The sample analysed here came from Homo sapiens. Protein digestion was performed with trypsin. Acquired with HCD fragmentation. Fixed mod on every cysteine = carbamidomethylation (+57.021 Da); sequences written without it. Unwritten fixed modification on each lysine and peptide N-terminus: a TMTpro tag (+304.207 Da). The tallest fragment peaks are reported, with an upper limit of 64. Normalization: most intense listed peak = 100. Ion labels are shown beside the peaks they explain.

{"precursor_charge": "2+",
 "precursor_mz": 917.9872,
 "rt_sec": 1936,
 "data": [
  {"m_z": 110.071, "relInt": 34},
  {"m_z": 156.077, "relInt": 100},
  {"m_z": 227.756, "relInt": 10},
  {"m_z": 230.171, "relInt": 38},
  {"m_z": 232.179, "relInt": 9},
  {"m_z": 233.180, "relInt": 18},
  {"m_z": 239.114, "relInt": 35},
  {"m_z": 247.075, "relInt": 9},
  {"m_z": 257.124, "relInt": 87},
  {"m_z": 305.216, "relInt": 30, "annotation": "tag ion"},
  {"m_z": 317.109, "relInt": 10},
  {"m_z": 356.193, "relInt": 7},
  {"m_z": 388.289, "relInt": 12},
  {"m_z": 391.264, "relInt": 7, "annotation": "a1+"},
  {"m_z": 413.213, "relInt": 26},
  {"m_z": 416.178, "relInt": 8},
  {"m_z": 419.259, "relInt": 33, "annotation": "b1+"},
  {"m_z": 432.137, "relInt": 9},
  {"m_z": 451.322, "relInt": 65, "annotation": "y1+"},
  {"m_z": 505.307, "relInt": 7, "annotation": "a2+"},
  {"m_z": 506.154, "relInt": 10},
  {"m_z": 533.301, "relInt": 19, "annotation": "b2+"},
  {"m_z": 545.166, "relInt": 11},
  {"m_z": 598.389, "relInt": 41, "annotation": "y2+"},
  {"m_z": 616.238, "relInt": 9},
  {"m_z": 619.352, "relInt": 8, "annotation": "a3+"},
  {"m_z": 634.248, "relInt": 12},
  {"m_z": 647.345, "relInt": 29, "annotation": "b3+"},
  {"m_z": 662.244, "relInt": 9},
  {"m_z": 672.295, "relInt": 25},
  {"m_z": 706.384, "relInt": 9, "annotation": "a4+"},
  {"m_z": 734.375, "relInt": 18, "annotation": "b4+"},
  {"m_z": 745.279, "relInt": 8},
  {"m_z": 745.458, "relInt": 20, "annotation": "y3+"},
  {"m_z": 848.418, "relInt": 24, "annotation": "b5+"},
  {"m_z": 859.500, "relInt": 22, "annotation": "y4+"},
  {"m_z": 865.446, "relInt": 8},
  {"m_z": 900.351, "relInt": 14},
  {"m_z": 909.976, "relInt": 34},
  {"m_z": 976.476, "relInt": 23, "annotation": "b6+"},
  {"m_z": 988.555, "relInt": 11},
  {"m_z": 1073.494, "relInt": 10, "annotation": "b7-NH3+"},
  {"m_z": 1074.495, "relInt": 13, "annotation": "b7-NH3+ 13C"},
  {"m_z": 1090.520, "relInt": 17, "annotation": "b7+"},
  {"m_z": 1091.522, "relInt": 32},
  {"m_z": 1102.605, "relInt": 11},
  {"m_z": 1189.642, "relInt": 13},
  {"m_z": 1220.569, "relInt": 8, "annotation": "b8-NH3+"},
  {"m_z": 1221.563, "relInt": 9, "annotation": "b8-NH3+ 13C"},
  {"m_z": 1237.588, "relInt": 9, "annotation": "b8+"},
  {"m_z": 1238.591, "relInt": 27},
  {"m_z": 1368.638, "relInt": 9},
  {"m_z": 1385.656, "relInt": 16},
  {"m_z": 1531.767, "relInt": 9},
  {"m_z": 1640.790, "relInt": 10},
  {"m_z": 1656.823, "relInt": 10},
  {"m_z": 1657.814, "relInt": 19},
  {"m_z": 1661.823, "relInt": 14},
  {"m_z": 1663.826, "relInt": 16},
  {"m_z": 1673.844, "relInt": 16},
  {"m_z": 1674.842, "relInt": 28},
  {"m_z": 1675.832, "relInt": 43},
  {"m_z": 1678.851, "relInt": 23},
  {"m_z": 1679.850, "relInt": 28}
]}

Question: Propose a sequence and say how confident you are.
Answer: {"NNNSNQNFFK": 0.99}

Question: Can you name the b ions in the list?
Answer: b1, b2, b3, b4, b5, b6, b7 and b8.